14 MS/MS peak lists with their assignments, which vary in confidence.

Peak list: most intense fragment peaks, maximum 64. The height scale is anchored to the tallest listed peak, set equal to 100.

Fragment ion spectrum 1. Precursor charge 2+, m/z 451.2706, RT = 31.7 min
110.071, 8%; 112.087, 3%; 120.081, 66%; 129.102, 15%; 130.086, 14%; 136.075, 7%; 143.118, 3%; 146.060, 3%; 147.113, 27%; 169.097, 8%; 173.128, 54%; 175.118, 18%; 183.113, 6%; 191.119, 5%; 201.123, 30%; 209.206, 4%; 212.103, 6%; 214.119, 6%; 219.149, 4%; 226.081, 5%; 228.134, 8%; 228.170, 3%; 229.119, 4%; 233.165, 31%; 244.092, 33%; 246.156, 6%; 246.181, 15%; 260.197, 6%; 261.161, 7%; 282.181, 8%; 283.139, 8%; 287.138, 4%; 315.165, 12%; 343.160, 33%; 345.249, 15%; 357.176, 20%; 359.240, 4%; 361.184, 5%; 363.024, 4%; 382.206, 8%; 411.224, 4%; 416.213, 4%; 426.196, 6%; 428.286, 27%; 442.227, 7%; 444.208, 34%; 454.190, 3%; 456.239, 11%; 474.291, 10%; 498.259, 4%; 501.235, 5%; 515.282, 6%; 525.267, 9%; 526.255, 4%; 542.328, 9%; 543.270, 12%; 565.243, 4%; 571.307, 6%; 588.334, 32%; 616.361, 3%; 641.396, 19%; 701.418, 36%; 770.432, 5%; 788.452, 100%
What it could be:
1. ISINEVVK | very strong
Modified residues: none
Calculated mass: 900.5280 Da
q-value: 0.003
Peak labels: 129.102 [y1-H2O], 130.086 [y1-NH3], 147.113 [y1], 173.128 [a2], 183.113 [b2-H2O], 201.123 [b2], 228.170 [y2-H2O], 246.181 [y2], 315.165 [internal SIN], 343.160 [internal NEV], 345.249 [y3], 357.176 [internal INE], 411.224 [b4-NH3], 442.227 [internal NEVV], 444.208 [internal SINE], 474.291 [y4], 571.307 [y5-NH3], 588.334 [y5], 701.418 [y6], 770.432 [y7-H2O], 788.452 [y7]

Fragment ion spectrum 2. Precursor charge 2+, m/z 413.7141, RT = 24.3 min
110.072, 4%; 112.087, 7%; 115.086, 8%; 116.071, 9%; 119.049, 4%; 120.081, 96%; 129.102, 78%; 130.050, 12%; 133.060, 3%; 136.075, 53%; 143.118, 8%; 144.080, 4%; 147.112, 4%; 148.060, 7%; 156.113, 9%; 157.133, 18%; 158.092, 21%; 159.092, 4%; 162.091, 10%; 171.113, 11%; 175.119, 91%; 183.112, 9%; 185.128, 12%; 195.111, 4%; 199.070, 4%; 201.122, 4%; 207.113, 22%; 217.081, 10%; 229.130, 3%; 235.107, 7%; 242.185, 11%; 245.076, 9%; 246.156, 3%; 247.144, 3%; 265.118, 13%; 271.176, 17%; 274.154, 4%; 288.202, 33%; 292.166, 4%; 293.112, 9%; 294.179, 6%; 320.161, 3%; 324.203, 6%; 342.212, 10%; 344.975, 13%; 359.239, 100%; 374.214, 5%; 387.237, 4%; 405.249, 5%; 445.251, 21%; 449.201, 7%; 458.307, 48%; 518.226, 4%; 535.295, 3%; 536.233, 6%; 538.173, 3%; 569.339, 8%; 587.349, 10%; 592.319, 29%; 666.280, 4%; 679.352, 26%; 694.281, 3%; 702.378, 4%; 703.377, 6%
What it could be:
1. FSGFVNR | weak
Peak labels: 112.087 [imm. R-NH3], 120.081 [imm. F], 158.092 [y1-NH3], 175.119 [y1], 207.113 [a2], 235.107 [b2], 535.295 [y4], 592.319 [y5], 679.352 [y6]

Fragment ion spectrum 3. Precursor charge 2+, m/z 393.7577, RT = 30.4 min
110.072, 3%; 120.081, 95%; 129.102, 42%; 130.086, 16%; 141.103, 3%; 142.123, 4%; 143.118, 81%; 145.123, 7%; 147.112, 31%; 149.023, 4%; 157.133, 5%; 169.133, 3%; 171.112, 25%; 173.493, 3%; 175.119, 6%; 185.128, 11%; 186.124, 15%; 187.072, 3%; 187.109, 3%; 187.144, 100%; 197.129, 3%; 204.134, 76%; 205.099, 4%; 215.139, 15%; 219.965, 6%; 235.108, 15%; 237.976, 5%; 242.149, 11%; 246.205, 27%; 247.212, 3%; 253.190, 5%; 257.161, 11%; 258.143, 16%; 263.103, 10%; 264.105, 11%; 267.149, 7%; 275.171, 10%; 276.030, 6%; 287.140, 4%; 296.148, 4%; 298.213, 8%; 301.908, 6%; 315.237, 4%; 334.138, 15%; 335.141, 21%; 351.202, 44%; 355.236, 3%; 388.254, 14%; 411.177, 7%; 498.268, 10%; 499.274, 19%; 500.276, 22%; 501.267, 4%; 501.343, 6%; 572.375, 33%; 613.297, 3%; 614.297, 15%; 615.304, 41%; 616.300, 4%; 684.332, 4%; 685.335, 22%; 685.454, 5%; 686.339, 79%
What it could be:
1. TLALLQK | strong
Modified residues: none
Calculated mass: 785.5011 Da
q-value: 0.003
Peak labels: 129.102 [y1-H2O], 130.086 [y1-NH3], 147.112 [y1], 187.144 [a2], 197.129 [b2-H2O], 215.139 [b2], 257.161 [y2-H2O], 258.143 [y2-NH3], 275.171 [y2], 298.213 [internal LAL], 355.236 [internal LLQ], 388.254 [y3], 501.343 [y4], 572.375 [y5], 685.454 [y6]

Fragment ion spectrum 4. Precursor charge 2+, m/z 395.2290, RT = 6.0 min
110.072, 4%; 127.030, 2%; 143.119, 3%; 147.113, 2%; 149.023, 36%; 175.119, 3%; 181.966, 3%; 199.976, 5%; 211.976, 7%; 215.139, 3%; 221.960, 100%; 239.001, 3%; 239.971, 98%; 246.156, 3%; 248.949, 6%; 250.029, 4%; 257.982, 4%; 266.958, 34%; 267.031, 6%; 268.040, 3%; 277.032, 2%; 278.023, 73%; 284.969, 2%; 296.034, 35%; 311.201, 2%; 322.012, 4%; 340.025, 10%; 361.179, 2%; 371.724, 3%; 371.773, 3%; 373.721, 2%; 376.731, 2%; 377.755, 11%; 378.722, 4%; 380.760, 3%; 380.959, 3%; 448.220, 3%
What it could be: no peptide assigned

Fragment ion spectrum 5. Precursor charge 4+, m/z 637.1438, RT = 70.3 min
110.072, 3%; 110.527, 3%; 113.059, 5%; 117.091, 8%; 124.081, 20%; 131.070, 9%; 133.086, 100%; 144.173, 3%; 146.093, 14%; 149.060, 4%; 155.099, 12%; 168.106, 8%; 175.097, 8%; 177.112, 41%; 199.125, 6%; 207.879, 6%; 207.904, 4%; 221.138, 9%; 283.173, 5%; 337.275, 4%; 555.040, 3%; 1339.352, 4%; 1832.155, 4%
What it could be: unassigned

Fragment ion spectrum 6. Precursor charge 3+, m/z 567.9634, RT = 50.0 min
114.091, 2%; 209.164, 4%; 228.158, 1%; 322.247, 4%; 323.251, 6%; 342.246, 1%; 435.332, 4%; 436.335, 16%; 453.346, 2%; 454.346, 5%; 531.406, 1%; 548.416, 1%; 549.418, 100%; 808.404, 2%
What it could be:
1. TATFFNVIPLHDGNR | weak
Peak labels: 808.404 [y7]

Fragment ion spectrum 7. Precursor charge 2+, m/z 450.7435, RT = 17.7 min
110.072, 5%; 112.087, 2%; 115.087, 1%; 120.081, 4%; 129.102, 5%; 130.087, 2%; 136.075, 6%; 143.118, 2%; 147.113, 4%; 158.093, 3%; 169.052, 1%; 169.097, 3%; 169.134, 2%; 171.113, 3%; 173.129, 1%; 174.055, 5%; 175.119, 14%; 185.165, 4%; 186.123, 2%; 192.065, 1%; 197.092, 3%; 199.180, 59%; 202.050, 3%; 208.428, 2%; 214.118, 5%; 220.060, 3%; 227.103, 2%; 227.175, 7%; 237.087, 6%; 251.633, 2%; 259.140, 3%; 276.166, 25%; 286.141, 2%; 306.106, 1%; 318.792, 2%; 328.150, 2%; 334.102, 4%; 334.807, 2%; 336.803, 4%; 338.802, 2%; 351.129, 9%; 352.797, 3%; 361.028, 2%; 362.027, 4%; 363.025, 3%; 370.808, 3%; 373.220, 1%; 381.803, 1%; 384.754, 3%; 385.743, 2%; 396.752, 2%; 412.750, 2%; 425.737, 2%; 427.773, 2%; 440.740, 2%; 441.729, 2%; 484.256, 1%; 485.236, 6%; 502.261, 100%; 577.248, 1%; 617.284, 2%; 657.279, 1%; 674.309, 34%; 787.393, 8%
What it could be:
1. LIGDPETR | strong
Modified residues: none
Calculated mass: 899.4712 Da
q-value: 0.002
Peak labels: 112.087 [imm. R-NH3], 143.118 [internal IG-CO], 158.093 [y1-NH3], 171.113 [internal IG], 175.119 [y1], 199.180 [a2], 227.103 [internal PE], 227.175 [b2], 251.633 [y4(2+)], 259.140 [y2-NH3], 276.166 [y2], 286.141 [internal IGD], 328.150 [internal PET], 484.256 [y4-H2O], 485.236 [y4-NH3], 502.261 [y4], 617.284 [y5], 657.279 [y6-NH3], 674.309 [y6], 787.393 [y7]

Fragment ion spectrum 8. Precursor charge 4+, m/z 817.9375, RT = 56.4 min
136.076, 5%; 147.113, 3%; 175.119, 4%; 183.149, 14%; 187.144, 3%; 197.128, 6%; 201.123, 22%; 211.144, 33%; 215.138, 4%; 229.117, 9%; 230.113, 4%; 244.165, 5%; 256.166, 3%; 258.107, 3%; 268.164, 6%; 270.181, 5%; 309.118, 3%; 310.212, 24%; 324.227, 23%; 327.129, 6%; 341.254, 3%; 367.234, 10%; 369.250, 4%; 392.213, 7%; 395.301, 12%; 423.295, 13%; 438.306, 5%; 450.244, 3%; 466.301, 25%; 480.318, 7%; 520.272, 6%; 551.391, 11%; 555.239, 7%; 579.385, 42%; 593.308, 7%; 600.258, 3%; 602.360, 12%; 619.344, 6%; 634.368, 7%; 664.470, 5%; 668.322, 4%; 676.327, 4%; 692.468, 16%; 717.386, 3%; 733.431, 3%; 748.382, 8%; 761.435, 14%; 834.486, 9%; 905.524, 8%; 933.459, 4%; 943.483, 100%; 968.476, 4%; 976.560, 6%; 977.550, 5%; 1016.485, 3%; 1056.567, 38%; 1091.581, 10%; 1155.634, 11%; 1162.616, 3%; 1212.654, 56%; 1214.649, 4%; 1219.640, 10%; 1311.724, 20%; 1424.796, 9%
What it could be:
1. GDM(+15.99)LSM(+15.99)EDVLEILRIPLVGVIPEDQSVLR | strong
Modified residues: oxidation on M3 and oxidation on M6
Calculated mass: 3267.7095 Da
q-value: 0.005
Peak labels: 175.119 [y1], 256.166 [internal VGV], 270.181 [internal LVG], 310.212 [internal PLV], 324.227 [internal IPL], 367.234 [internal PLVG], 369.250 [internal LVGV], 423.295 [internal IPLV], 466.301 [internal PLVGV], 520.272 [y9-NH3(2+)], 579.385 [internal PLVGVI], 602.360 [y5], 717.386 [y6], 761.435 [y14(2+)], 943.483 [y8], 1056.567 [y9], 1155.634 [y10], 1212.654 [y11], 1311.724 [y12], 1424.796 [y13]

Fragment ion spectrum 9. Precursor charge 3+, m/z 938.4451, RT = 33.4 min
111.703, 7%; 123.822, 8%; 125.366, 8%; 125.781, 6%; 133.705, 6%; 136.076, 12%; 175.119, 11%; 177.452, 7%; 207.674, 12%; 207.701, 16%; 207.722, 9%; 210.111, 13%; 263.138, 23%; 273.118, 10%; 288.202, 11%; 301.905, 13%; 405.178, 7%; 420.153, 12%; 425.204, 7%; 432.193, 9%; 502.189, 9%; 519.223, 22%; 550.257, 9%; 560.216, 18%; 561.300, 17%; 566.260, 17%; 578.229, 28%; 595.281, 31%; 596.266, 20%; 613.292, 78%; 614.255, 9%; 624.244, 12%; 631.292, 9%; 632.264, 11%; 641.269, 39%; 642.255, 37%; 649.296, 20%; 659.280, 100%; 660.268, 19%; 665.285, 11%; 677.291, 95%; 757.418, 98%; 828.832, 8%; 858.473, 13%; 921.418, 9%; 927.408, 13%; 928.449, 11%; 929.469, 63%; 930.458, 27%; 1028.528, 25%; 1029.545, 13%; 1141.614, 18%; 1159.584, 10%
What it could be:
1. YSNKGDYVGQGNNQM(+15.99)LVGDPVSGEIR | strong
Modified residues: oxidation on M15
Calculated mass: 2812.3086 Da
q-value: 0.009
Peak labels: 136.076 [imm. Y], 175.119 [y1], 288.202 [y2], 550.257 [b5], 561.300 [y5], 665.285 [b6], 757.418 [y7], 927.408 [b8], 929.469 [y9], 1028.528 [y10], 1141.614 [y11]

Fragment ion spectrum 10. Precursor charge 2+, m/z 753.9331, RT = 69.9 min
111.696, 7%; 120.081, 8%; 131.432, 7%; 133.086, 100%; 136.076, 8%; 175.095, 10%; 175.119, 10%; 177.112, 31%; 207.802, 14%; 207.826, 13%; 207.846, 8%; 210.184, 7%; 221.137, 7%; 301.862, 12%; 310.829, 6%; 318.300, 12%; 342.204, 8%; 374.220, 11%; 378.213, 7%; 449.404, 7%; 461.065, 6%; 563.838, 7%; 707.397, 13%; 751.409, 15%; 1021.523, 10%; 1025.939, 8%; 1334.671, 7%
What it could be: unassigned

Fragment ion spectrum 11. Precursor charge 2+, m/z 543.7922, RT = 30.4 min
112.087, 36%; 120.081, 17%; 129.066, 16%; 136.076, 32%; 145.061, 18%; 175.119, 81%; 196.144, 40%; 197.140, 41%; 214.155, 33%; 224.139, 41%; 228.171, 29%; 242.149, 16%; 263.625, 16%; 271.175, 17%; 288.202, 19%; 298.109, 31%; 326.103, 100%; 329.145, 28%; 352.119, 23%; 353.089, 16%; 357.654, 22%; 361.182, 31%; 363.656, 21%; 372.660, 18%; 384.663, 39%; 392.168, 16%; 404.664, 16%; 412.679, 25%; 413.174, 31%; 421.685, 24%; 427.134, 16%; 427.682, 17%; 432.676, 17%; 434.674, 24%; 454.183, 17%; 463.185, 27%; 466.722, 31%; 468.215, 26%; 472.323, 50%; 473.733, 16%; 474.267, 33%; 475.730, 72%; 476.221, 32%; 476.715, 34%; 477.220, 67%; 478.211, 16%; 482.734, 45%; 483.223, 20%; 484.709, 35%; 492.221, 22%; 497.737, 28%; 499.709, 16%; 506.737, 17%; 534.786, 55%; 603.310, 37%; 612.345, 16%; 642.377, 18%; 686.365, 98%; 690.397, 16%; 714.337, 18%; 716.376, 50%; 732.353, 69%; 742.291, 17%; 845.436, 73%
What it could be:
1. QLIEEIGER | strong
Modified residues: none
Calculated mass: 1085.5717 Da
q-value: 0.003
Peak labels: 112.087 [imm. R-NH3], 175.119 [y1], 214.155 [a2], 224.139 [b2-H2O], 242.149 [b2], 361.182 [y3], 474.267 [y4], 534.786 [p-H2O(2+)], 603.310 [y5], 714.337 [y6-H2O], 732.353 [y6], 845.436 [y7]

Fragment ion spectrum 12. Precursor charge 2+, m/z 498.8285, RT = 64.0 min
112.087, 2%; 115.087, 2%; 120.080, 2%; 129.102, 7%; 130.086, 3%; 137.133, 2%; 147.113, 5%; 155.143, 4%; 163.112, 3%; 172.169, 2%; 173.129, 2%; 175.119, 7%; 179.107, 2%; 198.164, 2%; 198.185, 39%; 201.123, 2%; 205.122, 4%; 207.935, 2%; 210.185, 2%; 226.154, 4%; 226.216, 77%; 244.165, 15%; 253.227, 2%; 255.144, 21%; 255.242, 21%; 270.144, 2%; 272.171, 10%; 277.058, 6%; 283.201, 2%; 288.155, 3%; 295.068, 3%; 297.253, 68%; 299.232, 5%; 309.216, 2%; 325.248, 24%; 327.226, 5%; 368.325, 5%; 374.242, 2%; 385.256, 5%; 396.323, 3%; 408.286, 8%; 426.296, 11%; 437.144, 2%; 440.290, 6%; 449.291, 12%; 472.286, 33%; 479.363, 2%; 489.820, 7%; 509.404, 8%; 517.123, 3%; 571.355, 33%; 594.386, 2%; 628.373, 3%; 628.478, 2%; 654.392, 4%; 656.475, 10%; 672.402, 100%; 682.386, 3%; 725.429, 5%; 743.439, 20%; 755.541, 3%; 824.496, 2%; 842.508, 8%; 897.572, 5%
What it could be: no reliable match

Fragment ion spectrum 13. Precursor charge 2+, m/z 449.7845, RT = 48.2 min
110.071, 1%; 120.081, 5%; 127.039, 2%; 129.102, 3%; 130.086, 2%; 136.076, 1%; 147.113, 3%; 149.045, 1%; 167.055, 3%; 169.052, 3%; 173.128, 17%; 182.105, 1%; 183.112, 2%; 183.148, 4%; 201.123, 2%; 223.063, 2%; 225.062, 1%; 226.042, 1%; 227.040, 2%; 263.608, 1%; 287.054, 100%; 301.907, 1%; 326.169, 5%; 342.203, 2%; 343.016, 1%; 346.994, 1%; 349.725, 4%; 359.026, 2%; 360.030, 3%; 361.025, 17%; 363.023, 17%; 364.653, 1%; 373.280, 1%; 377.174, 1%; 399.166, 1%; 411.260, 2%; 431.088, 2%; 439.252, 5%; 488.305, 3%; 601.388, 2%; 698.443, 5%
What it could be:
1. SLPIDLIK | strong
Modified residues: none
Calculated mass: 897.5535 Da
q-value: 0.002
Peak labels: 129.102 [y1-H2O], 130.086 [y1-NH3], 147.113 [y1], 173.128 [a2], 183.112 [b2-H2O], 201.123 [b2], 349.725 [y6(2+)], 373.280 [y3], 411.260 [b4], 488.305 [y4], 601.388 [y5], 698.443 [y6]

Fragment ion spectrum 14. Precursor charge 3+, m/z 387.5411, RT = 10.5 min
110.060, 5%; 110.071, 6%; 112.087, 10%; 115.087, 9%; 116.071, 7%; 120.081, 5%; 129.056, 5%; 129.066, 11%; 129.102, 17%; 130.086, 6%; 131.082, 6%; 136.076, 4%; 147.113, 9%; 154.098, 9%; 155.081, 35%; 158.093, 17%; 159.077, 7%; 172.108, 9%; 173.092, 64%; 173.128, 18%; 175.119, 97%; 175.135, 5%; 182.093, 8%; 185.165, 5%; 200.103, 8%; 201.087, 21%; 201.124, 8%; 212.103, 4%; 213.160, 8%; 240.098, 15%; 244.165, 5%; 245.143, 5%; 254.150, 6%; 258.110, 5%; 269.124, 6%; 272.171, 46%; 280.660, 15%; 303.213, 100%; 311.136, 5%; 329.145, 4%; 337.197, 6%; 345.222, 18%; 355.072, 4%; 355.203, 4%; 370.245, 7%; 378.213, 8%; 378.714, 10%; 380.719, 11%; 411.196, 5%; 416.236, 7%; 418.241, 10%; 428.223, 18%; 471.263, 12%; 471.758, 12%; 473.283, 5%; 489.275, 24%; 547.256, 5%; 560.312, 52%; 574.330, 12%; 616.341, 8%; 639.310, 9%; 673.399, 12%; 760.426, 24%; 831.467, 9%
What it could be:
1. AEQASLAADKR as its M+1 isotope | strong
Modified residues: none
Calculated mass: 1158.5993 Da
Peak labels: 112.087 [imm. R-NH3], 131.082 [internal AS-CO], 158.093 [y1-NH3], 159.077 [internal AS], 172.108 [internal QA-CO], 173.092 [a2], 173.128 [internal SL-CO], 175.119 [y1], 200.103 [internal QA], 201.087 [b2], 201.124 [internal SL], 240.098 [internal EQ-H2O], 245.143 [y4(2+)], 258.110 [internal EQ], 280.660 [y5(2+)], 303.213 [y2], 311.136 [b3-H2O], 329.145 [b3], 337.197 [y6(2+)], 380.719 [y7(2+)], 416.236 [y8(2+)], 418.241 [y3], 471.263 [y4-H2O], 471.758 [y9-NH3(2+)], 489.275 [y4], 560.312 [y5], 673.399 [y6], 760.426 [y7], 831.467 [y8]

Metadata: The proteins had been digested by trypsin. Instrument: Q Exactive; fragmentation: HCD.